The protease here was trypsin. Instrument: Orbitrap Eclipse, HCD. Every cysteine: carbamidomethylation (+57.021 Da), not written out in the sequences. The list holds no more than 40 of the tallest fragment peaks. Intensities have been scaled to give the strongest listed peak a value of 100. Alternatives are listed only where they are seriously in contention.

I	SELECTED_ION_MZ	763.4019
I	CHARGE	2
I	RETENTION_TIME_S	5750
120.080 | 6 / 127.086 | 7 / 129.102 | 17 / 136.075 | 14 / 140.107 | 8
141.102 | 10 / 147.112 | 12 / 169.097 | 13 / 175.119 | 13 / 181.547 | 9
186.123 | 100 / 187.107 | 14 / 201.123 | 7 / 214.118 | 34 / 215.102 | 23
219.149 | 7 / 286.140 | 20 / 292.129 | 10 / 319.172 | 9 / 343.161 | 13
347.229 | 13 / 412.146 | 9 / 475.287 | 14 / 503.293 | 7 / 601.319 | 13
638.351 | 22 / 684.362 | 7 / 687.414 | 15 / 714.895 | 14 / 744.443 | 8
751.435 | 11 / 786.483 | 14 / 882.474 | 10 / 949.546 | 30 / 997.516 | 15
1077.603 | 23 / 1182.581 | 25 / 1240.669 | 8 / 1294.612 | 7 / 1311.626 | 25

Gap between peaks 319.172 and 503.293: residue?
Between the peaks lies a gap of 184.121, matching lysine (K) with propionylation, for which the residue mass is 184.121.

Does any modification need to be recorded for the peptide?
Yes. On the peptide: propionylation on K8 and propionylation on K9.

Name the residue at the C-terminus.
Arginine [R].

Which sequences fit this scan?
DVAYQYVK(prop)K(prop)GSR
Confidence: 90%
Alternatives: nothing close

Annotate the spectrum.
{"immonium Y": 136.075, "y1": 175.119, "a2": 187.107, "b2": 215.102, "b3": 286.140, "y3": 319.172, "y4": 503.293, "y5": 687.414, "y6": 786.483, "y7": 949.546, "y8": 1077.603, "y9": 1240.669}

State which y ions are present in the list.
y1, y3, y4, y5, y6, y7, y8 and y9.

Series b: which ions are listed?
b2 and b3.